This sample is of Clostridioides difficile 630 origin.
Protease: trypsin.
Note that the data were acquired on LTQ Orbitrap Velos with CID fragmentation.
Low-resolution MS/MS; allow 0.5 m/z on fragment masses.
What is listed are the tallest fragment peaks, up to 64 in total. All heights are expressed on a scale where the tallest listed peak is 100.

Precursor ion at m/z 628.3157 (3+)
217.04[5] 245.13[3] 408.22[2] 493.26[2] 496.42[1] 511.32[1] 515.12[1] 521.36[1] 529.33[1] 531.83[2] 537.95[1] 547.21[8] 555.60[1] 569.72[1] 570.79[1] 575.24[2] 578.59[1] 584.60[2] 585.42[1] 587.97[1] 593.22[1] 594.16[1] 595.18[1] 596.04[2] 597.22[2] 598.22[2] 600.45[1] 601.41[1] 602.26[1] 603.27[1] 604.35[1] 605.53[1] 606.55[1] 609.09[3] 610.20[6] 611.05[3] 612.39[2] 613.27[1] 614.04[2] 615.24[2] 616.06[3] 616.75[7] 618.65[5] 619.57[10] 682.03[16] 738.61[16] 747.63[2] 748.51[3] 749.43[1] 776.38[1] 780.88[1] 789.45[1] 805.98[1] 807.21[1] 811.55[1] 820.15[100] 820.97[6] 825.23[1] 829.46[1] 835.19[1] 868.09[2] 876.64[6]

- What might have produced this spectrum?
  MIYLDNAATTYPKPER [99%]

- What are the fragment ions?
  820.15 = y14++, 738.61 = y13++, 682.03 = y12++, 547.21 = y14+++, 876.64 = y15++, 217.04 = a2, 245.13 = b2, 408.22 = b3, 531.83 = y9++

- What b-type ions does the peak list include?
  b2 and b3.

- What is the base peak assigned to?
  m/z 820.15 is assigned as y14++, that is, the last 14 residues (YLDNAATTYPKPER), charge 2+.

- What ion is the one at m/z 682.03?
  m/z 682.03 is y12++: the last 12 residues (DNAATTYPKPER), charge 2+.